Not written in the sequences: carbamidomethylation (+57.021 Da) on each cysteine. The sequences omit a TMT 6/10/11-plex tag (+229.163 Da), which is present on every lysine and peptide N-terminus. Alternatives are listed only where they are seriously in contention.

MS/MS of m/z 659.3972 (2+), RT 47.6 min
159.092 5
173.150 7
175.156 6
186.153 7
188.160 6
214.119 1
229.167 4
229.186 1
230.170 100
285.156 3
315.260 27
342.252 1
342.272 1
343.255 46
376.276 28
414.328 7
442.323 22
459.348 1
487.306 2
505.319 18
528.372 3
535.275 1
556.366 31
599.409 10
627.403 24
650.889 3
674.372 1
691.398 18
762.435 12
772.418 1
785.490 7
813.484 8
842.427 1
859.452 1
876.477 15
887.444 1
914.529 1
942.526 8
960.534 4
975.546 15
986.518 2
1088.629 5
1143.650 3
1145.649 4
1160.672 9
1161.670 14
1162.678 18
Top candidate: LVNAWEK (secure, 99%)
Mods: only the fixed ones; Formula: C56[13C]8H102N12[15N]2O15; Monoisotopic mass: 1316.7858 Da; Precursor mass error: -4.5 ppm; Intensity explained: 81%; Bond coverage: 6 of 6; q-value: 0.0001
Ions assigned: y1 = 376.276; y2 = 505.319; y3 = 691.398; y4 = 762.435; y5 = 876.477; y6 = 975.546; b1 = 343.255; b2 = 442.323; b3 = 556.366; b4 = 627.403; b5 = 813.484; b6 = 942.526; y2-H2O = 487.306; y3-NH3 = 674.372; y5-NH3 = 859.452; a1 = 315.260; a2 = 414.328; a3 = 528.372; a4 = 599.409; a5 = 785.490; a6 = 914.529; parent-NH3++ = 650.889; internal-VN = 214.119; internal-VNA = 285.156; W immonium = 159.092; tag ion = 230.170

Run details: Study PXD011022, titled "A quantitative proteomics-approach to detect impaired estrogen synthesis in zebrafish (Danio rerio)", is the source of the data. Sample from Danio rerio. Recorded for this sample: material: liver; time: 21 days exposure. For digestion, trypsin was used. What were the spectra measured on? Q Exactive.